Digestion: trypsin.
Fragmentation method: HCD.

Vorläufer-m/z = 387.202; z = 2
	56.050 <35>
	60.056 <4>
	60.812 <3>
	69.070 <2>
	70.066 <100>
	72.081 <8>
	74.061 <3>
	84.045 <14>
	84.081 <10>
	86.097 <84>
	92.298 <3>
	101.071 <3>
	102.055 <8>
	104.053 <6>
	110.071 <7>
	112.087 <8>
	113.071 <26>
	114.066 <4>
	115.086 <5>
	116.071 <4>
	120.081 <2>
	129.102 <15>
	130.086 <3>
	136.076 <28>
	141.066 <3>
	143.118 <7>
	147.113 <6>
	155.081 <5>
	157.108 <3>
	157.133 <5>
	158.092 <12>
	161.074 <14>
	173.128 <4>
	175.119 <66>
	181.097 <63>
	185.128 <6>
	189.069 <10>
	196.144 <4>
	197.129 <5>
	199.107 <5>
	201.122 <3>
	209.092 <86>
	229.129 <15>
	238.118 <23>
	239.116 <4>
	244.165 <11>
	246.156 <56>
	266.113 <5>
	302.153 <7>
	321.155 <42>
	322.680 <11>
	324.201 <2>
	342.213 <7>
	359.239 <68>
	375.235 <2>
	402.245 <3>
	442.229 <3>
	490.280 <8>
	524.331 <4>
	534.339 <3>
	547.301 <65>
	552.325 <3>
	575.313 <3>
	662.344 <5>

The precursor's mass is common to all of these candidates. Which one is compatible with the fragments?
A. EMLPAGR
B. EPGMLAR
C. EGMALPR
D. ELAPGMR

Candidate B. How many b and y ions match? 2 for A, 6 for B, 2 for C and 2 for D.

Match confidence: 0.99
Peaks accounted for:
ion	m/z
imm P	70.07
imm E-H2O	84.05
imm L/I	86.10
a1+	102.06
imm M	104.05
imm R-NH3	112.09
internal PG	155.08
y1-H2O+	157.11
internal LA-CO	157.13
y1-NH3+	158.09
internal GM-CO	161.07
y1+	175.12
internal LA	185.13
internal GM	189.07
a2+	199.11
b2-H2O+	209.09
y2-NH3+	229.13
y2+	246.16
b3-H2O+	266.11
internal GML	302.15
y6++	322.68
y3-NH3+	342.21
y3+	359.24
y4+	490.28
y5+	547.30